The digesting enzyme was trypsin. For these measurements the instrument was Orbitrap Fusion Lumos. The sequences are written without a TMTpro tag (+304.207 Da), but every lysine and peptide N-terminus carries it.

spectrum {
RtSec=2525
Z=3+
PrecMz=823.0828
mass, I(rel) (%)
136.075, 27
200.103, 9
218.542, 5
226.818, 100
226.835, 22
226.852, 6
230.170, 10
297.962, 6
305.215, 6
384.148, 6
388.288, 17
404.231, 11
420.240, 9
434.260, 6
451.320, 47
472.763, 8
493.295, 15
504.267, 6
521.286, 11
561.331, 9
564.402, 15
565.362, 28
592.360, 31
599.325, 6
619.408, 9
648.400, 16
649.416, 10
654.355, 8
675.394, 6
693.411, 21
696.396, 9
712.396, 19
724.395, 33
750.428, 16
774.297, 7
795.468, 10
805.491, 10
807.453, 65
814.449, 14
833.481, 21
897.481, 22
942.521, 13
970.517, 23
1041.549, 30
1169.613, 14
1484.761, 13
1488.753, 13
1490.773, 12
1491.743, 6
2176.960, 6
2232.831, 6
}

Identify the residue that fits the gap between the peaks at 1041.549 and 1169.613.
Observed 128.064, residue mass 128.059, matched to glutamine (Q).

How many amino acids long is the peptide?
Residue count: 18.

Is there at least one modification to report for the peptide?
Yes, the peptide carries oxidation on M16.

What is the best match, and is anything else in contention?
1. STVTGGYAQSDAQGQM[Oxidation]NK - 99%

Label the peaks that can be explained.
451.320 y1 +K, 565.362 y2 +N, 712.396 y3 +M[Oxidation], 897.481 y5 +GQ, 493.295 b2 +ST, 592.360 b3 +V, 693.411 b4 +T, 750.428 b5 +G, 807.453 b6 +G, 970.517 b7 +Y, 1041.549 b8 +A, 1169.613 b9 +Q, 648.400 y3-CH4SO, 833.481 y5-CH4SO, 675.394 b4-H2O, 942.521 a7, 200.103 int(AQ), 136.075 imm. Y, 305.215 intact tag